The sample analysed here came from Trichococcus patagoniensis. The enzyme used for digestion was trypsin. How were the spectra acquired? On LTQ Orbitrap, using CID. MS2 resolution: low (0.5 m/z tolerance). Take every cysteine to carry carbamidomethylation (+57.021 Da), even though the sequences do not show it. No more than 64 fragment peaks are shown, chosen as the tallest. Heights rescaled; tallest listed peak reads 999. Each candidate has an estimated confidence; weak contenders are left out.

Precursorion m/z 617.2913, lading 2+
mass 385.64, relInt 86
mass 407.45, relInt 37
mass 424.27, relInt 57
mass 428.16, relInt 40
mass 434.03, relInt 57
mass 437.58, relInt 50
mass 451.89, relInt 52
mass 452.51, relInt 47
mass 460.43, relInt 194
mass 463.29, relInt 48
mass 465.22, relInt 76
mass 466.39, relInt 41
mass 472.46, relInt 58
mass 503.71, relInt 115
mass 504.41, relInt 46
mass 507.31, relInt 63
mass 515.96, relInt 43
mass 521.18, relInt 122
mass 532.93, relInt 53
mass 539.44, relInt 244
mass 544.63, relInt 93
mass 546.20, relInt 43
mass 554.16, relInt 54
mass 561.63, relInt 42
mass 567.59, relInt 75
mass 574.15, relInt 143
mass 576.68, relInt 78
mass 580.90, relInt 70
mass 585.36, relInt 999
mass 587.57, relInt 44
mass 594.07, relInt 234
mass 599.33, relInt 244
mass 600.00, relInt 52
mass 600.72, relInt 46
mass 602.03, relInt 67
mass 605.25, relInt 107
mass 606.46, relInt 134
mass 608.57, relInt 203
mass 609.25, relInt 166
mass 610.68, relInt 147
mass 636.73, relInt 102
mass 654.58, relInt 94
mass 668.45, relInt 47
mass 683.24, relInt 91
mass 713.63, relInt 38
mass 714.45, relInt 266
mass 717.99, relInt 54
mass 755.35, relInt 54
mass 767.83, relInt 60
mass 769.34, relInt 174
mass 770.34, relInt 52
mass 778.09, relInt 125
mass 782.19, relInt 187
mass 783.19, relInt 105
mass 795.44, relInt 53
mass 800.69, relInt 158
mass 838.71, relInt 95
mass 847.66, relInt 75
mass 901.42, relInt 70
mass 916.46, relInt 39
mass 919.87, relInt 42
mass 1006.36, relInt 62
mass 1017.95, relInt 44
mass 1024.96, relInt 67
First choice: GVASHGM(ox)ICSAK (prob. 0.98)
Chemical formula: C49H84N16O17S2 | Monoisotopic mass: 1232.5642 Da | Bond coverage: 5 of 11 | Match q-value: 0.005 | From protein: tRNA-binding protein (C8U37_10147, A0A2T5IQW1) | Position in protein: 165-176 | Residues the ladder does not order: G1-V2, G6-I8, C9-K12
Ion assignments: [(424.27, "a5"), (460.43, "y8(2+)"), (465.22, "y4"), (503.71, "y9(2+)"), (539.44, "y10(2+)"), (608.57, "precursor-18(2+)"), (769.34, "b8"), (770.34, "b8+i"), (782.19, "y7"), (783.19, "y7+i"), (1006.36, "y9")]